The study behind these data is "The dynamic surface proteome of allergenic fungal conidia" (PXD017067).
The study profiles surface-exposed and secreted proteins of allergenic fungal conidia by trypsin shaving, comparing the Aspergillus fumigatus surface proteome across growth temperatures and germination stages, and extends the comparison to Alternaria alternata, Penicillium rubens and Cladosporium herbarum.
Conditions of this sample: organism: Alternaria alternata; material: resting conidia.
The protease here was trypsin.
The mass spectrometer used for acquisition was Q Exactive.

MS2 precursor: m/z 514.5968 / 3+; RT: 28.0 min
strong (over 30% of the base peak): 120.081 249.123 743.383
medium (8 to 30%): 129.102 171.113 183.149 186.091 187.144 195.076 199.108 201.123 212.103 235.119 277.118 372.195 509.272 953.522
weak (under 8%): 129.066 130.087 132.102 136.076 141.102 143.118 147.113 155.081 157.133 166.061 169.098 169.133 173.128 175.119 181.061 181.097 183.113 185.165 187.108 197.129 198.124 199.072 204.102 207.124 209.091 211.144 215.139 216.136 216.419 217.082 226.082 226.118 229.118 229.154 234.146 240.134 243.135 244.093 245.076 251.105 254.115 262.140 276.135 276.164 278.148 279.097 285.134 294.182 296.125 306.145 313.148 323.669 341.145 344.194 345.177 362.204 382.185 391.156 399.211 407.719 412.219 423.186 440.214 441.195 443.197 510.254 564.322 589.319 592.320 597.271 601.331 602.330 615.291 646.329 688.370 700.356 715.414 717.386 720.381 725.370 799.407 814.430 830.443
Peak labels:
mz,ion
147.113,y1 +K
234.146,y2 +S
362.204,y3 +Q
509.272,y4 +F
646.329,y5 +H
323.669,y5^2
743.383,y6 +P
372.195,y6^2
953.522,y8 +PI
277.118,b2 +FE
391.156,b3 +N
799.407,b7
129.102,y1-18
130.087,y1-17
216.136,y2-18
344.194,y3-18
345.177,y3-17
725.370,y6-18
249.123,a2
171.113,int(PT-28)
181.097,int(PT-18)
183.149,int(PI-28)
199.108,int(PT)
207.124,int(PH-28)
211.144,int(PI)
212.103,int(NP)
226.082,int(EN-18)
235.119,int(PH)
244.093,int(EN)
276.135,int(FQ)
285.134,int(HF)
313.148,int(NPT)
341.145,int(ENP)
382.185,int(PHF)
592.320,int(PIPHF)
720.381,int(PIPHFQ)
120.081,immonium F
Hits:
- FENPTPIPHFQSK (confidence 0.99)
Modifications: none
Chemical formula: C72H104N18O20
Explained intensity: 64%
Cleavages seen: 9 of 12
Source protein: NmrA family protein (AA0117_g1294, A0A177DZK1)
Observed mass: 1540.769 Da
Residues whose order the peaks leave open: F1-E2, P4-T5, P6-I7